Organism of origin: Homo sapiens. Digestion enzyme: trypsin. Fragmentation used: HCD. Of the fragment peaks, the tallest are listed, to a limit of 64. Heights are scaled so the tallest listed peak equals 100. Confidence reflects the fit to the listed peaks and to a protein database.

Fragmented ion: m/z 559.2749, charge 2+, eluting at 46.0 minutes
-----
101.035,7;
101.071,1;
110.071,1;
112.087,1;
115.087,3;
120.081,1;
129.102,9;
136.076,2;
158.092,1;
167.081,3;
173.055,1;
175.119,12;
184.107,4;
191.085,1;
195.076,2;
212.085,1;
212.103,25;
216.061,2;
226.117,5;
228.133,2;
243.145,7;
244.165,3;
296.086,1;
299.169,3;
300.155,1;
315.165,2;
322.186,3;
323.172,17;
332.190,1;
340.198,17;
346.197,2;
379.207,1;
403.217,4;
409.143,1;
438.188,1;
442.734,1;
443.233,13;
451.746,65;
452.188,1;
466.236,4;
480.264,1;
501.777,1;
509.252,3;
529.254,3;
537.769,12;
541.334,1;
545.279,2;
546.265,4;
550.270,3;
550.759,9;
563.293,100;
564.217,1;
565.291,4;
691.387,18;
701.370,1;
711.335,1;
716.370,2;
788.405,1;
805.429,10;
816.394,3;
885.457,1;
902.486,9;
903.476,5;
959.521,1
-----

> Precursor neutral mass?
That works out to 1116.535 Da: (m/z − 1.00728) × 2.

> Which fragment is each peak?
y1 (175.119), y2 (322.186), y3 (379.207), y4 (466.236), y5 (563.293), y6 (691.387), y6^2 (346.197), y7 (805.429), y7^2 (403.217), y8 (902.486), y8^2 (451.746), y9^2 (509.252), b1 (101.035), b2 (216.061), y1-NH3 (158.092), y5-H2O (545.279), y5-NH3 (546.265), y7-NH3 (788.405), y8-NH3 (885.457), y8-H2O^2 (442.734), y8-NH3^2 (443.233), b4-H2O (409.143), p-H2O^2 (550.270), p-NH3^2 (550.759), internal PN-CO (184.107), internal PN (212.103), internal NK (243.145), internal PNK (340.198), imm R-NH3 (112.087), imm F (120.081)

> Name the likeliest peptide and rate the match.
[+43.0058]-GDPNKPSGFR, 0.99

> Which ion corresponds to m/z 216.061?
m/z 216.061 is due to b2, that is, the first 2 residues (GD), charge 1+.

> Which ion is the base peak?
It is y5 at m/z 563.293: the last 5 residues (PSGFR), charge 1+.

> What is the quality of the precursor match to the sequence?
We calculate m/z 559.2729, so the error is +3.6 ppm.